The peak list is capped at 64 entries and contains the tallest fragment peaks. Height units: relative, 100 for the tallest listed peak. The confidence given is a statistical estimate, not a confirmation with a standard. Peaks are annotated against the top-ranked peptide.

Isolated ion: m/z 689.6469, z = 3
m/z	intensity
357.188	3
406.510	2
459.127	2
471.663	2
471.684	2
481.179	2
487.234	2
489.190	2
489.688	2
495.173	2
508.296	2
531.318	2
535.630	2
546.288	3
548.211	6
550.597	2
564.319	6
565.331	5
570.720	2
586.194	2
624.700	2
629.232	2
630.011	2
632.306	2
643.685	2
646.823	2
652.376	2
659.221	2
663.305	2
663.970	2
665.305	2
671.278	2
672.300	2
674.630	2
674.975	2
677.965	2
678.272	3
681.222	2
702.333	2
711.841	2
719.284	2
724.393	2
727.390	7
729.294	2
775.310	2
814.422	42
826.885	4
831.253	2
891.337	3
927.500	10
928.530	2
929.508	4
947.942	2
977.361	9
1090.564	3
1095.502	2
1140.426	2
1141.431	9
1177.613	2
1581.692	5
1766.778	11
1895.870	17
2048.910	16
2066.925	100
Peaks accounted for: 564.319 [y4], 727.390 [y5 +Y], 814.422 [y6 +S], 927.500 [y7 +I], 1090.564 [y8 +Y], 1177.613 [y9 +S], 646.823 [y10^2+ +D], 1581.692 [y12 +C[Carbamidomethyl]E], 826.885 [y13^2+ +A], 1766.778 [y14 +N], 947.942 [y15^2+ +K], 775.310 [b7], 977.361 [b9 +DS], 489.190 [b9^2+], 1140.426 [b10 +Y], 570.720 [b10^2+], 702.333 [y11-18^2+], 629.232 [b6-17], 2066.925 [precursor], 495.173 [internal EDSY], 489.688 [b9^2+ isotope]
Match: GDKNAC[Carbamidomethyl]EDSYISYFNKR, probability 99%
Modified residues: carbamidomethylation on C6 | Calculated monoisotopic mass: 2065.9164 Da | Precursor error: +1.2 ppm | Explained intensity: 62% | Backbone bonds with an ion: 11 of 16 | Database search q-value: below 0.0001 | Protein match: Lipoprotein (SAMN05444388_106112, A0A1M5PZC4) | Residues: 346-362 | Residues the ladder does not order: G1-D2, C6-E7, F14-R17

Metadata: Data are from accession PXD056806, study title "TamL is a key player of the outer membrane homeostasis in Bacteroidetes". Sampled organism(s): Flavobacterium johnsoniae. Enzyme: trypsin. The mass spectrometer used for acquisition was timsTOF Pro.